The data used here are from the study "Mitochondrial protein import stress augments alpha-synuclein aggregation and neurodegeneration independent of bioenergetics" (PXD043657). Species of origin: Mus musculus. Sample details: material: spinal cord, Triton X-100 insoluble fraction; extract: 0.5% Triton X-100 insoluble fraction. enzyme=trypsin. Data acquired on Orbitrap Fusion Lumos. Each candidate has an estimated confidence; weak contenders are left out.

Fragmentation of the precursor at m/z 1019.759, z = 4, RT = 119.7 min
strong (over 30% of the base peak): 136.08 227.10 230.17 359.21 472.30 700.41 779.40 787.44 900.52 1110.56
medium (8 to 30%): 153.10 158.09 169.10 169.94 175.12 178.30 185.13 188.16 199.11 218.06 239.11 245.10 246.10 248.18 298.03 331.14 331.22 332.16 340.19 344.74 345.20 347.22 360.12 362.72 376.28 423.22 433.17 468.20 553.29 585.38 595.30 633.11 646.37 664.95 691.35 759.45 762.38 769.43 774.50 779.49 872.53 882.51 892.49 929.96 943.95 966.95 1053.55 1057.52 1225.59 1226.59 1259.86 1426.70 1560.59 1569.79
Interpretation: [TMT6plex]-ELLDSLPM[Oxidation]DAYTHGC[Carbamidomethyl]ILHPELTVDSMIPAYATTR (90%)
PTMs: a TMT 6/10/11-plex tag on the N-terminus, oxidation on M8 and carbamidomethylation on C15; Calculated mass: 4074.9944 Da; Share of listed intensity explained: 72%; Backbone bonds with an ion: 11 of 33; From protein: Ganglioside-induced differentiation-associated protein 1 (Gdap1, O88741); Residues: 126-159; Order not shown by the fragments: P7-V23, S25-M26, P28-T33
Labelled peaks: 175.12 is y1, 779.40 is y7, 892.49 is y8, 1110.56 is y10, 1225.59 is y11, 359.21 is b1, 472.30 is b2, 585.38 is b3, 700.41 is b4, 787.44 is b5, 900.52 is b6, 158.09 is y1-NH3, 762.38 is y7-NH3, 769.43 is b5-H2O, 882.51 is b6-H2O, 331.22 is a1, 759.45 is a5, 872.53 is a6, 169.10 is int(PA), 199.11 is int(PE-CO), 218.06 is int(GC[Carbamidomethyl]), 227.10 is int(PE), 239.11 is int(TH), 245.10 is int(PM[Oxidation]), 331.14 is int(GC[Carbamidomethyl]I), 332.16 is int(SMI), 340.19 is int(PEL), 360.12 is int(PM[Oxidation]D), 433.17 is int(VDSM), 468.20 is int(HGC[Carbamidomethyl]I), 136.08 is Y immonium, 230.17 is tag ion, 1226.59 is y11 13C